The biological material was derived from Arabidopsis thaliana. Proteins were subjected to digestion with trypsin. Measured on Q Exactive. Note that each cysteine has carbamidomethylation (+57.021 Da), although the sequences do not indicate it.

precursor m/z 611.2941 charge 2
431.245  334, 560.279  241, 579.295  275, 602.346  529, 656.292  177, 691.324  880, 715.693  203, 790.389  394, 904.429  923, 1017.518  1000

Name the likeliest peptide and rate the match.
GM(+15.99)LNVMEHFK - near certain

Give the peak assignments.
431.25 y3; 560.28 y4; 691.32 y5; 790.39 y6; 904.43 y7; 1017.52 y8; 579.30 p-CH4SO^2

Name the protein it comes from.
Myrosinase 2 (TGG2, Q9C5C2), residues 409 to 418; number of other genes with the same peptide: 4.